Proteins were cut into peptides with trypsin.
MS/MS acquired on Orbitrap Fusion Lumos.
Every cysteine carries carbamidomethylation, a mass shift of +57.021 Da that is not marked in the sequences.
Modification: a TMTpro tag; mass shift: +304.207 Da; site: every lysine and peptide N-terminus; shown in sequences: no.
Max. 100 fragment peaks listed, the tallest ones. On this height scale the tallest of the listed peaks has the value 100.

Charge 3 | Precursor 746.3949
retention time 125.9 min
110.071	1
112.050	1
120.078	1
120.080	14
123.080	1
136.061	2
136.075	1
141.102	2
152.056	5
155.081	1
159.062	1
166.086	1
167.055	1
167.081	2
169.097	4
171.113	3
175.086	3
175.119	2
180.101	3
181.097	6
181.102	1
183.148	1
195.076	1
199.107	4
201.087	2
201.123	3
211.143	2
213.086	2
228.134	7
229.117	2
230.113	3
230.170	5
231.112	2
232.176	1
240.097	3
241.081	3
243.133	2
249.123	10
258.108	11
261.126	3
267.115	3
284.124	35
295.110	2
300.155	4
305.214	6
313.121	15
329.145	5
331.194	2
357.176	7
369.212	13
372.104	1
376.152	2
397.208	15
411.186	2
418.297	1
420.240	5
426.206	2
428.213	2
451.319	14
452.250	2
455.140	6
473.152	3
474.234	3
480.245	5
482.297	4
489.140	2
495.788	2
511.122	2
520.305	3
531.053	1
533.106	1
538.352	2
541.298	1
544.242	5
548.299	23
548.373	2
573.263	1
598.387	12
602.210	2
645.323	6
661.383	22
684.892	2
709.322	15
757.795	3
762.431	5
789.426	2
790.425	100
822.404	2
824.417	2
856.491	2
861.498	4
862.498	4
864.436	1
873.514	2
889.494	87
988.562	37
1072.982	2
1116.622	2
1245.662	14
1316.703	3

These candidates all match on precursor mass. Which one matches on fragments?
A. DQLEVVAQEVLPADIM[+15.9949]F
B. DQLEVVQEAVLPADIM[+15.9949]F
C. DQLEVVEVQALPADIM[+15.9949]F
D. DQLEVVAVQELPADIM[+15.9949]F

Candidate B: DQLEVVQEAVLPADIM[+15.9949]F. Match counts for b and y ions: 12 for A, 14 for B, 11 for C and 11 for D.

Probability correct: 0.99
Peak labels:
120.080,immonium F
141.102,PA-CO internal
166.086,y1
169.097,PA internal
171.113,AV internal
183.148,LP-CO internal
201.087,EA internal
201.123,EV-CO internal
211.143,LP internal
228.134,VQ internal
229.117,EV internal
230.113,QE-CO internal
240.097,QE-H2O internal
243.133,LE internal
249.123,y2-CH4SO
258.108,QE internal
261.126,IM[+15.9949] internal
284.124,PAD internal
295.110,y2-H2O
300.155,EAV internal
305.214,cleaved tag
313.121,y2
329.145,QEA internal
357.176,VQE internal
376.152,DIM[+15.9949] internal
397.208,LPAD internal
420.240,b1
426.206,y3
428.213,VQEA internal
520.305,a2
544.242,PADIM[+15.9949] internal
548.299,b2
645.323,y6-CH4SO
661.383,b3
709.322,y6
762.431,a4
790.425,b4
822.404,y7
861.498,a5
862.498,a5 M+1
889.494,b5
988.562,b6
1116.622,b7
1245.662,b8
1316.703,b9